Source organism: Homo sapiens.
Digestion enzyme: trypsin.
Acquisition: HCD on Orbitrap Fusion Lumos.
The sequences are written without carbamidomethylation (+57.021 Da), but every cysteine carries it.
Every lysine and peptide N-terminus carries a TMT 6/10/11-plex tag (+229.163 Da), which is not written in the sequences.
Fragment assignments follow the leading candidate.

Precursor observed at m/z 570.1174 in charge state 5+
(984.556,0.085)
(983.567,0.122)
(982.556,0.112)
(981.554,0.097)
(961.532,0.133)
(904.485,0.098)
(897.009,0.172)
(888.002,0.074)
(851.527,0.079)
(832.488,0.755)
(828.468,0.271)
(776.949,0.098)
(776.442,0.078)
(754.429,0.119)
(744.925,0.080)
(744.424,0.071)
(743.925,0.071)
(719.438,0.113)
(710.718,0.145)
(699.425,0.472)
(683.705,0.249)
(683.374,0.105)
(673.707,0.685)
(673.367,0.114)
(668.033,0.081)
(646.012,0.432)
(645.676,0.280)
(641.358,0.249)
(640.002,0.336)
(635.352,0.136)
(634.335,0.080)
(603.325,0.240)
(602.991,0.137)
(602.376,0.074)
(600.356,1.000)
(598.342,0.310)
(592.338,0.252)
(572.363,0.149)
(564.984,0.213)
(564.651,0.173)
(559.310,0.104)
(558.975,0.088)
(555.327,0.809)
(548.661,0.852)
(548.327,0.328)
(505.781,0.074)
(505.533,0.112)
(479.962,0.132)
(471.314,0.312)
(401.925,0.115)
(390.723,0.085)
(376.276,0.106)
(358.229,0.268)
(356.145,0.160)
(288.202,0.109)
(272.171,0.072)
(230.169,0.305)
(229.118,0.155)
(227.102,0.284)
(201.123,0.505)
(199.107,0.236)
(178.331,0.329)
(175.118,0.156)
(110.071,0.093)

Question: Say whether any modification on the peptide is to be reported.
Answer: Nope.

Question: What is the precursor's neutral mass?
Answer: The value is 2845.551 Da, the product of (m/z − 1.00728) and 5.

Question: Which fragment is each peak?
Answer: 110.071 [Imm-H]; 175.118 [y1]; 199.107 [EP-CO internal]; 201.123 [EV-CO internal]; 227.102 [EP internal]; 229.118 [EV internal]; 230.169 [whole tag]; 272.171 [y2]; 356.145 [EPE internal]; 358.229 [b1]; 471.314 [b2]; 479.962 [y8 3+]; 555.327 [y10 3+]; 572.363 [a3]; 598.342 [y11 3+]; 600.356 [b3]; 641.358 [y12 3+]; 673.707 [y13 3+]; 699.425 [b4]; 719.438 [y8 2+]; 828.468 [b5]; 832.488 [y10 2+]; 888.002 [y11-H2O 2+]; 897.009 [y11 2+]; 961.532 [y12 2+]

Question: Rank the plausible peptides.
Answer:
* QLEVEPEEPEAENKHKPR - confident

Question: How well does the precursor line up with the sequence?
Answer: m/z calculated: 570.1181. Resulting error: -1.3 ppm.

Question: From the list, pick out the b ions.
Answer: b1, b2, b3, b4 and b5.

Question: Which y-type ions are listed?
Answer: y1, y2, y8, y10, y11, y12 and y13.